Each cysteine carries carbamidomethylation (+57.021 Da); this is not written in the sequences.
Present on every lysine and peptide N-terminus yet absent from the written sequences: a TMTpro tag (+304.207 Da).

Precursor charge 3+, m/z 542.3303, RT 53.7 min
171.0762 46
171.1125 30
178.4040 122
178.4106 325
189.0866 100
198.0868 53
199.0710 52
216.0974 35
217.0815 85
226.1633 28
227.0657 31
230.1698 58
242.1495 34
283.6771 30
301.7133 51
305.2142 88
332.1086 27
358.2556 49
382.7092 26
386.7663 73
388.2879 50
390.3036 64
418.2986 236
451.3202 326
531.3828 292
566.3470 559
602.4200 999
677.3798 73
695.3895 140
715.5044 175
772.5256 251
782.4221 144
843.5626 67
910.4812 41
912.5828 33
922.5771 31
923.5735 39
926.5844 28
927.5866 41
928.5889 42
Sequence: ILAIGASEDK
Posterior probability: 0.99
Mods: only the fixed ones
Calculated monoisotopic mass: 1623.9693 Da
Mass error: -0.1 ppm
Bond coverage: 9 of 9
Protein match: Dihydrolipoyllysine-residue acetyltransferase component of pyruvate dehydrogenase complex, mitochondrial (DLAT, P10515)
Protein positions: 587-596
Protein's organism: Homo sapiens
Specificity: one end was not made by the enzyme
Residues whose order the peaks leave open: none
Labelled peaks: 171.1125 is int(IG), 189.0866 is int(SE-CO), 198.0868 is int(GAS-H2O), 199.0710 is int(SE-H2O), 216.0974 is int(GAS), 217.0815 is int(SE), 226.1633 is y1^2+, 242.1495 is int(AIG), 283.6771 is y2^2+, 305.2142 is intact tag, 332.1086 is int(SED), 382.7092 is y4-H2O^2+, 390.3036 is a1, 418.2986 is b1, 451.3202 is y1, 531.3828 is b2, 566.3470 is y2, 602.4200 is b3, 677.3798 is y3-H2O, 695.3895 is y3, 715.5044 is b4, 772.5256 is b5, 782.4221 is y4, 843.5626 is b6, 910.4812 is y6, 912.5828 is b7-H2O

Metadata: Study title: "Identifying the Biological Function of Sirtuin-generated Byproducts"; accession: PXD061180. Derived from Homo sapiens. Conditions of this sample: strain: HCT116; material: cell lysate; extract: soluble fraction after 48-58 °C heat gradient; multiplexed treatments: water control, O-acetyl-ADP-ribose, ADP-ribose, nicotinamide, NAD, AMP (1 mM each). The proteins had been digested by trypsin. Spectra were recorded on Orbitrap Fusion Lumos using HCD fragmentation.